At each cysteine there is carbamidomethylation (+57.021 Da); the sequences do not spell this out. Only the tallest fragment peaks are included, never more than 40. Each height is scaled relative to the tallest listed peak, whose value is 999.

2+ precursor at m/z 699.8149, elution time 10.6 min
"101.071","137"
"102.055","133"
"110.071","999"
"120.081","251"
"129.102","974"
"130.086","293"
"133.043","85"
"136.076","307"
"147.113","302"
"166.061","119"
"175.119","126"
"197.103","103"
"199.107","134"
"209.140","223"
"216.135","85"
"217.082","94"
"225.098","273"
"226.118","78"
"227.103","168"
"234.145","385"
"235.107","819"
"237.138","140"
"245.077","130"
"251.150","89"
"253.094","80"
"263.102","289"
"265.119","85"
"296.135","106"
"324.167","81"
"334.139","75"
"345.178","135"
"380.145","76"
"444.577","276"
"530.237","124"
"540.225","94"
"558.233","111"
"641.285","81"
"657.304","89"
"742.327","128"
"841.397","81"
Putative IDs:
- DFASHVTYDESK - 99%
Modifications: none
Molecular formula: C61H87N15O23
Calculated mass: 1397.6099 Da
Error: +3.8 ppm
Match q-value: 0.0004
From protein: Dynein light chain LC6, flagellar outer arm (CSKR_114029, A0A8T1MYG5)
Annotation:
y1	147.113
y2	234.145
y5	641.285
y6	742.327
y7	841.397
b2	263.102
b3	334.139
b5	558.233
b6	657.304
y1-H2O	129.102
y1-NH3	130.086
y2-H2O	216.135
y3-H2O	345.178
b5-H2O	540.225
a2	235.107
a5	530.237
internal SH-CO	197.103
internal ES	217.082
internal SH	225.098
internal DE	245.077
internal TY	265.119
internal ASH	296.135
internal SHV	324.167
internal TYD	380.145
imm(E)	102.055
imm(H)	110.071
imm(F)	120.081
imm(Y)	136.076

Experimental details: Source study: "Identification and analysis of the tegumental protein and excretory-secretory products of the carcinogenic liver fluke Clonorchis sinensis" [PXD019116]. Species in the dataset: Rattus norvegicus and Clonorchis sinensis. The sample: time: adult stage. Protein digestion was performed with trypsin. Instrument of acquisition: LTQ Orbitrap Elite.